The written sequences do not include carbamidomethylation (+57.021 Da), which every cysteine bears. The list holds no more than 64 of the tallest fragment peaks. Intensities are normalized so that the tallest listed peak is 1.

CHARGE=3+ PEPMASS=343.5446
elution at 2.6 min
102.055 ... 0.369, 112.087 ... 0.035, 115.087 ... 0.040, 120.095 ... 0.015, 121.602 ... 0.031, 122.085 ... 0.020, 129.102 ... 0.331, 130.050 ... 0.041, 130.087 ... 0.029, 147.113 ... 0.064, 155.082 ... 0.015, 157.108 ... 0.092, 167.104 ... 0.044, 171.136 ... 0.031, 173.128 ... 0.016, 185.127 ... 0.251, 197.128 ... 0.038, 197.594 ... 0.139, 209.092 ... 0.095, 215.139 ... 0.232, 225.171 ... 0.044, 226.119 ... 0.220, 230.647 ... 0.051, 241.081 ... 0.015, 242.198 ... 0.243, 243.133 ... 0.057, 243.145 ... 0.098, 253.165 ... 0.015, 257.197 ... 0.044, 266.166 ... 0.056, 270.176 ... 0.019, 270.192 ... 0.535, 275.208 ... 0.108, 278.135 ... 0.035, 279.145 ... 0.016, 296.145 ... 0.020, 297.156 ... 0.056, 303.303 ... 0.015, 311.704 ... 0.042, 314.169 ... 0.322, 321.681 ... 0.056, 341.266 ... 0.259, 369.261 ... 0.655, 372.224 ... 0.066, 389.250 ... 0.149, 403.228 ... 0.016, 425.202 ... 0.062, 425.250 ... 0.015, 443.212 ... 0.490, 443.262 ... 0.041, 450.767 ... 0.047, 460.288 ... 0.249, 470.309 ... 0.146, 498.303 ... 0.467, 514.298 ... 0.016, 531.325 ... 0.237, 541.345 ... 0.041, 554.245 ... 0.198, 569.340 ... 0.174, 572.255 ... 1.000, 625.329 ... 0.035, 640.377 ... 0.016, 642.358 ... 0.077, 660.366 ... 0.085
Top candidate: RIVEAANKK
Match confidence: 99%
PTMs: none
Chemical formula: C44H81N15O13
Monoisotopic mass: 1027.6138 Da
Taxon: Homo sapiens
Peak identities:
102.055 → E immonium
112.087 → R-NH3 immonium
129.102 → y1-H2O+
130.087 → y1-NH3+
147.113 → y1+
230.647 → y4++
242.198 → a2+
243.145 → int(NK)
253.165 → b2-NH3+
257.197 → y2-H2O+
266.166 → y5++
270.192 → b2+
275.208 → y2+
321.681 → y6-H2O++
341.266 → a3+
369.261 → b3+
372.224 → y3-NH3+
389.250 → y3+
443.262 → y4-NH3+
460.288 → y4+
470.309 → a4+
498.303 → b4+
514.298 → y5-NH3+
531.325 → y5+
541.345 → a5+
569.340 → b5+
640.377 → b6+
642.358 → y6-H2O+
660.366 → y6+

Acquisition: The sample was obtained from Homo sapiens. Experimental condition: strain: HEK293; material: cells; extract: total proteome; method: SILAC labelling; fraction: 04. Proteolytic enzyme: trypsin. Tandem mass spectra were obtained by HCD.